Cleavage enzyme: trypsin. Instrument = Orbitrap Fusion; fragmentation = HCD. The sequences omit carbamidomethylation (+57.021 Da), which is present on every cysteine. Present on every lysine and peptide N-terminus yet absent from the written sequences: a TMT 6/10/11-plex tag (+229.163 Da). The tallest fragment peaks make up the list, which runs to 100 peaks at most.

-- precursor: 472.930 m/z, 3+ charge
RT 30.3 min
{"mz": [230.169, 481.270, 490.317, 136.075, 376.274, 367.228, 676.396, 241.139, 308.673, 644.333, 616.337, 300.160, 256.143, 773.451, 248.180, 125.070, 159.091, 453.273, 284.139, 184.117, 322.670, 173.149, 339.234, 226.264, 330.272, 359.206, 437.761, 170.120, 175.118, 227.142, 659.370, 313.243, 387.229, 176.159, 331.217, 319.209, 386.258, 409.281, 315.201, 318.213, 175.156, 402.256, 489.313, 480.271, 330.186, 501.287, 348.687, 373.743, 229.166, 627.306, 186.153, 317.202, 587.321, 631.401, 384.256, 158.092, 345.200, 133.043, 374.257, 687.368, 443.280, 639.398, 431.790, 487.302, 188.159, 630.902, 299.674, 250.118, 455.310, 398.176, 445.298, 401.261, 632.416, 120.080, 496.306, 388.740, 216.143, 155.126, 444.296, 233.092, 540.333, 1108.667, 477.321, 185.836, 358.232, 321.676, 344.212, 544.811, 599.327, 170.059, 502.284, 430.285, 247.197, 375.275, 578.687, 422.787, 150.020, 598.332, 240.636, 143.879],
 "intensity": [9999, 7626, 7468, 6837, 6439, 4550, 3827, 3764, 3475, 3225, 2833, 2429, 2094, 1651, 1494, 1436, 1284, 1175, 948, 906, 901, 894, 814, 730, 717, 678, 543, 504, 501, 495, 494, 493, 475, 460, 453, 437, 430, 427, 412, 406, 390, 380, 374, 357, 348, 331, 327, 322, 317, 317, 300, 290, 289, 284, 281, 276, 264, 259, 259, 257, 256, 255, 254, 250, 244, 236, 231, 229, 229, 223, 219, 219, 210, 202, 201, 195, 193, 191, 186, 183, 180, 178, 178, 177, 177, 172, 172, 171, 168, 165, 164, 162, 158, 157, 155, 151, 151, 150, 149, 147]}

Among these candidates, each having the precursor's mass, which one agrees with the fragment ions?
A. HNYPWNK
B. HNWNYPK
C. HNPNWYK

A (HNYPWNK).

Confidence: confident
Ions assigned: 136.075: Y immonium, 159.091: W immonium, 184.117: b1(2+), 230.169: whole tag, 241.139: b2(2+), 256.143: int(PW-CO), 284.139: int(PW), 322.670: b3(2+), 330.186: y3-NH3(2+), 339.234: a1, 367.228: b1, 376.274: y1, 387.229: y4(2+), 453.273: a2, 481.270: b2, 490.317: y2, 616.337: a3, 627.306: b3-NH3, 644.333: b3, 659.370: y3-NH3, 676.396: y3, 773.451: y4